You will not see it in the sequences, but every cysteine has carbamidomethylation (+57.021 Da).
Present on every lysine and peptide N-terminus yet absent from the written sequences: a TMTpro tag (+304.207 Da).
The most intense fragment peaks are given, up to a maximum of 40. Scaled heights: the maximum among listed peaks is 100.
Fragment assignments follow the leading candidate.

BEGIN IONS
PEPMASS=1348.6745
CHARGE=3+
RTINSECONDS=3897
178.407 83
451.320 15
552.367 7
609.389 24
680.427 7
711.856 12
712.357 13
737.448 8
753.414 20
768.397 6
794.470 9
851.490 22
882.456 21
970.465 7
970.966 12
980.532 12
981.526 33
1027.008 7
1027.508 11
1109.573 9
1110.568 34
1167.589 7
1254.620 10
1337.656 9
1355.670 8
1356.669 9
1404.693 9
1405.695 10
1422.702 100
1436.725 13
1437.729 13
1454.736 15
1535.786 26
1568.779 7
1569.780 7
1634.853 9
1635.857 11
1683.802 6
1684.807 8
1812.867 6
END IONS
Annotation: 451.32 = y1+ | 552.37 = y2+ | 609.39 = y3+ | 680.43 = y4+ | 711.86 = y12++ | 712.36 = y12++ M+1 | 737.45 = y5+ | 753.41 = b4+ | 768.40 = y13++ | 794.47 = y6+ | 851.49 = y7+ | 882.46 = b5+ | 980.53 = y8+ | 981.53 = b6+ | 1109.57 = y9+ | 1110.57 = b7+ | 1167.59 = b8+ | 1254.62 = b9+ | 1337.66 = b10-H2O+ | 1355.67 = b10+ | 1356.67 = b10+ M+1 | 1404.69 = y12-H2O+ | 1405.70 = y12-H2O+ M+1 | 1422.70 = y12+ | 1436.73 = b11-H2O+ | 1437.73 = b11-H2O+ M+1 | 1454.74 = b11+ | 1535.79 = y13+ | 1568.78 = b12+ | 1569.78 = b12+ M+1 | 1634.85 = y14+ | 1635.86 = y14+ M+1 | 1683.80 = b13+ | 1684.81 = b13+ M+1
Suggested sequence: TM[Oxidation]TVEVEGSTVNDQQLEEVVLPSEEEGGGAGTK (0.99)
Modified residues: oxidation on M2
Theoretical neutral mass: 4043.0026 Da
Error: -0.2 ppm
Cleavages seen: 22 of 32
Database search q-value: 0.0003
Source protein: A-kinase anchor protein 12 (AKAP12, Q02952)
Position in protein: 1641-1673
Organism: Homo sapiens
Observed mass: 4043.002 Da
Residues whose order the peaks leave open: T1-V4, Q14-V19, P22-E24

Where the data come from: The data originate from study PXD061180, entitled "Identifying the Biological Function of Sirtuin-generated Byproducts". Sample origin: Homo sapiens. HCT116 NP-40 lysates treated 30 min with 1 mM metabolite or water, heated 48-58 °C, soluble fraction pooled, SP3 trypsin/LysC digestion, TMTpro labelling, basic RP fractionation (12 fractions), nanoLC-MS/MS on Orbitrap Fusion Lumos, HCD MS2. The sample: strain: HCT116; material: cell lysate; extract: soluble fraction after 48-58 °C heat gradient; multiplexed treatments: water control, O-acetyl-ADP-ribose, ADP-ribose, nicotinamide, NAD, AMP (1 mM each). Cleavage enzyme: trypsin. How were the spectra acquired? On Orbitrap Fusion Lumos, using HCD.